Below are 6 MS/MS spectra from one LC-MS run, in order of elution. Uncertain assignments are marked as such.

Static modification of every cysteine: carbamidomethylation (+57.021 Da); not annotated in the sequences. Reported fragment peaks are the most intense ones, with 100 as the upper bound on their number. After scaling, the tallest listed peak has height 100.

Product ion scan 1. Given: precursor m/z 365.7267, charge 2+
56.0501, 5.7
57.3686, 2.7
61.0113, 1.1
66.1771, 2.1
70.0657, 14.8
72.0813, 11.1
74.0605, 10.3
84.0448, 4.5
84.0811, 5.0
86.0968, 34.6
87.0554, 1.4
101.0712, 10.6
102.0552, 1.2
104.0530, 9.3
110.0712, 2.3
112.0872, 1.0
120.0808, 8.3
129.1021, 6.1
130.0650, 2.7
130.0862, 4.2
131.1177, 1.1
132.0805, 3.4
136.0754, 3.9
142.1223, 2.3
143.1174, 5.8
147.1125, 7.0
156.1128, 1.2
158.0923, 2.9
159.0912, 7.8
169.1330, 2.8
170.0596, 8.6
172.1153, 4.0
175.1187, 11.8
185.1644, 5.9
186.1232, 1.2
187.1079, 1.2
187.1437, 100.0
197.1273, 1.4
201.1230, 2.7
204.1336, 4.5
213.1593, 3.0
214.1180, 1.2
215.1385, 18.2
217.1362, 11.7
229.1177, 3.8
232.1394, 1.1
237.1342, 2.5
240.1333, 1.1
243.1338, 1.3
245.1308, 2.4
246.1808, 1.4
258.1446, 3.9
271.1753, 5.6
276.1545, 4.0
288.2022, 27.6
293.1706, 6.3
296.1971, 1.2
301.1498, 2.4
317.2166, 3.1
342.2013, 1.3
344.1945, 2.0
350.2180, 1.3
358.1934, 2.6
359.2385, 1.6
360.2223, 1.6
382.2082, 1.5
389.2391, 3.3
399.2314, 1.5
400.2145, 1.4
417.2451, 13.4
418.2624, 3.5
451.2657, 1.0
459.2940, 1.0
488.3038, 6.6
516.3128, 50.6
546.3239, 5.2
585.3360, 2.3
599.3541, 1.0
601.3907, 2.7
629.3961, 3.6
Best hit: TLVAAGAK, about even, 60%
Fragment matches: 72.0813 (immonium V), 74.0605 (a1+), 84.0811 (immonium K-NH3), 86.0968 (immonium L/I), 129.1021 (y1-H2O+), 130.0862 (y1-NH3+), 147.1125 (y1+), 185.1644 (int. LV-CO), 187.1437 (a2+), 197.1273 (b2-H2O+), 201.1230 (y2-NH3+), 213.1593 (int. LV), 215.1385 (b2+), 258.1446 (y3-NH3+), 296.1971 (b3-H2O+), 400.2145 (y5-NH3+), 417.2451 (y5+), 516.3128 (y6+), 629.3961 (y7+)

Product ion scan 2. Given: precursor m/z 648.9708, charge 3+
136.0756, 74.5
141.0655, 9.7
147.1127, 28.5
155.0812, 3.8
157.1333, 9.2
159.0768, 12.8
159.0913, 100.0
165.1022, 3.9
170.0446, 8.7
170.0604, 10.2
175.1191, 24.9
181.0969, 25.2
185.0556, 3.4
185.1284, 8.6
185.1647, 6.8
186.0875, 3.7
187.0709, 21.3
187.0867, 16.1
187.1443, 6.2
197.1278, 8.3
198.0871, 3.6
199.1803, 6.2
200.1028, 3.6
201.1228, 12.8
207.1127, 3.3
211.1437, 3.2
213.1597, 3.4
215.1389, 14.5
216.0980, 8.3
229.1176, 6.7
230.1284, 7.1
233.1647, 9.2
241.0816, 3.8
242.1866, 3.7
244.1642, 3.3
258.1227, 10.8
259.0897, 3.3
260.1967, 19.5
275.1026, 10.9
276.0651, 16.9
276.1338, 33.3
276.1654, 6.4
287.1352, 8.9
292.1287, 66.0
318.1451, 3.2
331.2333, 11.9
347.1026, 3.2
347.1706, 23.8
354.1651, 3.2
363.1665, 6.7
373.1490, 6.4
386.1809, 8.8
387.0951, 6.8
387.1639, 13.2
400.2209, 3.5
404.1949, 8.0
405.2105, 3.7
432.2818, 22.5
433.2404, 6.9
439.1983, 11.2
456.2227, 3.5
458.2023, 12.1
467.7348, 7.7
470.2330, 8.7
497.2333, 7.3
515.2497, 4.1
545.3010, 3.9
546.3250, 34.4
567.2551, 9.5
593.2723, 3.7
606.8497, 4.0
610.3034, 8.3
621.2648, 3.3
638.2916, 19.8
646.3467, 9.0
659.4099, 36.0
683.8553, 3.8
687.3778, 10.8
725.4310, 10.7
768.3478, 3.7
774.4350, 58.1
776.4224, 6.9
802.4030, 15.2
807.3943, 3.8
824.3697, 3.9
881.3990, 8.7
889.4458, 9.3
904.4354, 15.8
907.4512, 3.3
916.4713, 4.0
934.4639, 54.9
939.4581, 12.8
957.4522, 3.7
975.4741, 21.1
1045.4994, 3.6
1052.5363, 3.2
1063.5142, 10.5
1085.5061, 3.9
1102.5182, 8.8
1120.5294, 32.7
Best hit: no reliable match

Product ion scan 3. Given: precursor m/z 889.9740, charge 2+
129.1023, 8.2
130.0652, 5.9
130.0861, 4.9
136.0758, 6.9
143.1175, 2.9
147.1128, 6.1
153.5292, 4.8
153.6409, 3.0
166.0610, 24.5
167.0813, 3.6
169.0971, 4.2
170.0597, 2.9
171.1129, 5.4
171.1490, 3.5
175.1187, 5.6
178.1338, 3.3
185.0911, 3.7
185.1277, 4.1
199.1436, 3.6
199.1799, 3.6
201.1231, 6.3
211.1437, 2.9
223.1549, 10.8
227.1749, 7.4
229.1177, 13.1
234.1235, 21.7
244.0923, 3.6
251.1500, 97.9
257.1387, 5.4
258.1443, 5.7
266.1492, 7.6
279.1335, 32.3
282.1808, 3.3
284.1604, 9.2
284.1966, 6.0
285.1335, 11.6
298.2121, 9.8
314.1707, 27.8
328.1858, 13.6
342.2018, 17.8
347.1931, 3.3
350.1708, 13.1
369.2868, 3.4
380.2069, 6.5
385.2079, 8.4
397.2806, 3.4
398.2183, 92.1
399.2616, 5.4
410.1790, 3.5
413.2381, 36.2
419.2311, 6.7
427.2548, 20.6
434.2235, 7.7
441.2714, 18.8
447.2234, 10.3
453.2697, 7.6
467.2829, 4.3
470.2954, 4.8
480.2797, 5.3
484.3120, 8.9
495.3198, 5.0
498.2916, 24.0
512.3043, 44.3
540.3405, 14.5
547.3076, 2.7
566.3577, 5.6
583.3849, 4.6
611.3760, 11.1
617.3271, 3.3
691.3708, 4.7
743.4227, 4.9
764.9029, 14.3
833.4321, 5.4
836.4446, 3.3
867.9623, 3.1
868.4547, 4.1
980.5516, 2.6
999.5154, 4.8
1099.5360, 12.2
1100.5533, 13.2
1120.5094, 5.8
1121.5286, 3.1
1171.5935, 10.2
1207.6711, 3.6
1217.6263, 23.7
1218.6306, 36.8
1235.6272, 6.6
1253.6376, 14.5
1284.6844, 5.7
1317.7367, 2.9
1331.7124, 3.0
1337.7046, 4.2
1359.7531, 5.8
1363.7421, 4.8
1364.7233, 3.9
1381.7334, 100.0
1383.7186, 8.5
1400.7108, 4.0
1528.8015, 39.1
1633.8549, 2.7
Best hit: no peptide assigned

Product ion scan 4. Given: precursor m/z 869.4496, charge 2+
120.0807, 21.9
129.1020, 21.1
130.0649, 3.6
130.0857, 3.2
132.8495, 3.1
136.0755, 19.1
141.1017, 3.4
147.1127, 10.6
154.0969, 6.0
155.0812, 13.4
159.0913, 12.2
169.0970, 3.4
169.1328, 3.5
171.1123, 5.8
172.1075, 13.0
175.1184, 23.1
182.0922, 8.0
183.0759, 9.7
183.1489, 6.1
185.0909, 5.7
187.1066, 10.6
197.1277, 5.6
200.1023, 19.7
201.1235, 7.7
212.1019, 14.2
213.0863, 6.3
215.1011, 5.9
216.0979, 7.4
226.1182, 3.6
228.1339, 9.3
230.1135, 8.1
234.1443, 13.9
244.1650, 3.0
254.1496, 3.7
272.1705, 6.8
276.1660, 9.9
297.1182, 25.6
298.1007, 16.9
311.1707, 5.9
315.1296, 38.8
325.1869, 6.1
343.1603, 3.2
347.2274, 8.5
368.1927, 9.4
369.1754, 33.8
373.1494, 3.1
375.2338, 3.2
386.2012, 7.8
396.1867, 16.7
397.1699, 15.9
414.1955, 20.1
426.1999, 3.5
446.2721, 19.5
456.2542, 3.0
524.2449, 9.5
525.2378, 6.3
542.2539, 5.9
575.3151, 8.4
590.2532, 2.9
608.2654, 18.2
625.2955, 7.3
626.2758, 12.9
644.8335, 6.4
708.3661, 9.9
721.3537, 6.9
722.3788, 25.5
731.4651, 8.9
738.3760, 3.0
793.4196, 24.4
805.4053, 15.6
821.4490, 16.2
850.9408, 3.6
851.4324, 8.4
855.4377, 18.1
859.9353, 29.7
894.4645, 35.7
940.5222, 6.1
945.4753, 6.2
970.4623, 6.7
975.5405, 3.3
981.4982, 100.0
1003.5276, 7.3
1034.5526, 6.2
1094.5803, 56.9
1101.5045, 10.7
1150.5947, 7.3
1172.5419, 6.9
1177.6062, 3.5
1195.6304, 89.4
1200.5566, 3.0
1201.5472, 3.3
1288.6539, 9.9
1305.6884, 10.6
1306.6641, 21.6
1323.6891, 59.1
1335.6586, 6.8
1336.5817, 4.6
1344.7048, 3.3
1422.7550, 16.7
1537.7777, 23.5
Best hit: unknown

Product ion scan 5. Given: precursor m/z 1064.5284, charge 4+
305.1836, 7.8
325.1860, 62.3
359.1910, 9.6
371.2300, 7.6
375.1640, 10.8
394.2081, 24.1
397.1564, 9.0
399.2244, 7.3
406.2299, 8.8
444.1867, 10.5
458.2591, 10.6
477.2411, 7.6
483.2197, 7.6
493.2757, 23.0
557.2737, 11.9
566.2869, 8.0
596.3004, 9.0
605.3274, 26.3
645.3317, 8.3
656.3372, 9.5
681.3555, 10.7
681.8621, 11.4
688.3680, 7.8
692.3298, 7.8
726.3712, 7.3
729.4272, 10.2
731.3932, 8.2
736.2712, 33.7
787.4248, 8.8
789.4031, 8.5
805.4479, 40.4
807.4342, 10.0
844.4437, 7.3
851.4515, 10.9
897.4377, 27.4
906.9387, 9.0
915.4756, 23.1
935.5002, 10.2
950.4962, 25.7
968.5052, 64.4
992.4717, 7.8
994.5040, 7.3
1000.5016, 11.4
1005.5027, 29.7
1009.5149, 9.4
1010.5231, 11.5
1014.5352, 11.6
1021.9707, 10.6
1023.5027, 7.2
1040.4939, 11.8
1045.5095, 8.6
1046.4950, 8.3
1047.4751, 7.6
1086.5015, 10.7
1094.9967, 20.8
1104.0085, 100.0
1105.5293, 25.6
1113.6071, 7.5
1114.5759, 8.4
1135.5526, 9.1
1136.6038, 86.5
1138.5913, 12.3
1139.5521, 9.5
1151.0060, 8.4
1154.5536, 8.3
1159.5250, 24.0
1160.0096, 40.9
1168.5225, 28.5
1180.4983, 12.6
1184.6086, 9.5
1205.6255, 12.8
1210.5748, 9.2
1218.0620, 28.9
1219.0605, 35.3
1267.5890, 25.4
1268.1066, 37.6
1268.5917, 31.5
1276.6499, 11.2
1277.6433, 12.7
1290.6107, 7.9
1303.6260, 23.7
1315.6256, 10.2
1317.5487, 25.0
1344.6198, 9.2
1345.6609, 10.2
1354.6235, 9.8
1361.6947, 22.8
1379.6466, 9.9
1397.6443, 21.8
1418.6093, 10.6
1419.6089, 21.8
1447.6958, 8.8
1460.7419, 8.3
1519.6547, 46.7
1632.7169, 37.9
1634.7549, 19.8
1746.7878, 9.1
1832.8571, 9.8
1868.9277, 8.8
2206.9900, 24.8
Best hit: no confident match

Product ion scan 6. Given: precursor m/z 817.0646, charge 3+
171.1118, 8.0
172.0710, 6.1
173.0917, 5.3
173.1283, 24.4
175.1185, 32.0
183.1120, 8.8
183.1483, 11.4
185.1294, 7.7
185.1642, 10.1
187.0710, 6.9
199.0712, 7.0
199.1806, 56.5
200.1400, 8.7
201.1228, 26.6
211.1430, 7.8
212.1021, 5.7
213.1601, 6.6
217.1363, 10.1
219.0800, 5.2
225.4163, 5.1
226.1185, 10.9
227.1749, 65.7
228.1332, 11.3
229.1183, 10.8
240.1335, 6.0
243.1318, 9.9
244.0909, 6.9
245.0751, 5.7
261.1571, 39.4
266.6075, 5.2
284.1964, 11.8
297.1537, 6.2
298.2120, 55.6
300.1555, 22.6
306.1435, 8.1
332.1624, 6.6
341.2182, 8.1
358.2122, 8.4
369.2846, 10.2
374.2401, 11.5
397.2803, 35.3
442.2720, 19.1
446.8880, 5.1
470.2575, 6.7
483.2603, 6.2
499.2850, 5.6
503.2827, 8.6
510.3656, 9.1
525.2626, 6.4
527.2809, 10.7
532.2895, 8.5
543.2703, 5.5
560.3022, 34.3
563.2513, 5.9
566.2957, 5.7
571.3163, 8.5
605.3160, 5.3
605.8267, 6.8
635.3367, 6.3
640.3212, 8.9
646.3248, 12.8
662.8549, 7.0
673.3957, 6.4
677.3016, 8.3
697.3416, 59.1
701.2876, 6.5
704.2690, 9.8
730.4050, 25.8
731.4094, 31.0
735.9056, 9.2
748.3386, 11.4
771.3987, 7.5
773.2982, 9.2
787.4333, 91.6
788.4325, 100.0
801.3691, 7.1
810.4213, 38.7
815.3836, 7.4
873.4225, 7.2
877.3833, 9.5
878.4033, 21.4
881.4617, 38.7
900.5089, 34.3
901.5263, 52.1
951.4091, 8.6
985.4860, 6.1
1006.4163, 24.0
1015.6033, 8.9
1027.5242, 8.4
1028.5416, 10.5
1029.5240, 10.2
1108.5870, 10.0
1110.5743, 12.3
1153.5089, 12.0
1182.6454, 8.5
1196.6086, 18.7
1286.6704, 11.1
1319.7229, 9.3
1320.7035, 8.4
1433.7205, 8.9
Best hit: not identified

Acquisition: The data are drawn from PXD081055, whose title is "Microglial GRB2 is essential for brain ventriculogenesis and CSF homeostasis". The sample was prepared from Mus musculus. Sample details: material: whole brain; genotype: microglia-specific Grb2 knockout (Cx3cr1-Cre Grb2 fl/fl); health: hydrocephalus. The peptides result from digestion with trypsin. The spectra come from Q Exactive Plus, and fragmentation was by HCD.